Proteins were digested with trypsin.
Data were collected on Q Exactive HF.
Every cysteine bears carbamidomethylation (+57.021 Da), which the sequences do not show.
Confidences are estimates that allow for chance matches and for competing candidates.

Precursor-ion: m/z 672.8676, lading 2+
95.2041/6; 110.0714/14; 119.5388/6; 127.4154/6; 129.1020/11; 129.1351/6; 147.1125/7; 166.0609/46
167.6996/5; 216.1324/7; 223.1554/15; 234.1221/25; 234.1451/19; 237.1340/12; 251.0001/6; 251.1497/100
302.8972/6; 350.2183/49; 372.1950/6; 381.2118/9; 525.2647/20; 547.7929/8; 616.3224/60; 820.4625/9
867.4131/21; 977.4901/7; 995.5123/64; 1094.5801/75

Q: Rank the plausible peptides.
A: IHVKDQVGSFSK
Confidence: secure
Lower-ranked matches: none close

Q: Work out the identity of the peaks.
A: 147.1125 = y1 +K, 234.1451 = y2 +S, 381.2118 = y3 +F, 525.2647 = y5 +GS, 867.4131 = y8 +DQV, 995.5123 = y9 +K, 1094.5801 = y10 +V, 547.7929 = y10++, 616.3224 = y11++ +H, 251.1497 = b2 +IH, 350.2183 = b3 +V, 820.4625 = b7, 129.1020 = y1-H2O, 216.1324 = y2-H2O, 223.1554 = a2, 237.1340 = internal HV, 110.0714 = immonium H